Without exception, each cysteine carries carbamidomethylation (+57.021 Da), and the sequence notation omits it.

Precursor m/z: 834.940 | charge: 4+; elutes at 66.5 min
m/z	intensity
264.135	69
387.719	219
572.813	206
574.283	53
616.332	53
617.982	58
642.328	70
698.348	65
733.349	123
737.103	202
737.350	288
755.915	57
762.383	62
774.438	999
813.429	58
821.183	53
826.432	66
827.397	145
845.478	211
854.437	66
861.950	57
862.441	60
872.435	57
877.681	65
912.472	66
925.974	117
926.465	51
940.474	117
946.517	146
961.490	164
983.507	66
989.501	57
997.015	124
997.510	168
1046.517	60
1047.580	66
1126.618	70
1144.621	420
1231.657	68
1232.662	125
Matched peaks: 774.438 is y(8), 387.719 is y(8)++, 845.478 is y(9), 946.517 is y(10), 1047.580 is y(11), 1144.621 is y(12), 572.813 is y(12)++, 1231.657 is y(13), 616.332 is y(13)++, 698.348 is b(6), 827.397 is b(7), 940.474 is b(8), 861.950 is b(14)++, 925.974 is b(15)++, 961.490 is b(16)++, 997.015 is b(17)++, 1126.618 is y(12)-H2O, 997.510 is b(17)++ M+1
Candidate: ALQQEQEIEQRLQQQAALSPTTAPAVSSVSK 90%
Elemental formula: C141H238N42O51
Theoretical neutral mass: 3335.7321 Da
Intensity explained: 65%
Bonds covered: 13 of 30
Protein match: Transcriptional repressor p66-beta (GATAD2B, Q8WXI9)
Position in protein: 468-498
Protein's organism: Homo sapiens
Stretches of unproven order: A1-Q6, E9-Q14, P24-K31

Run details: The sample analysed here came from Homo sapiens. Digestion: trypsin. Dissociation method: HCD.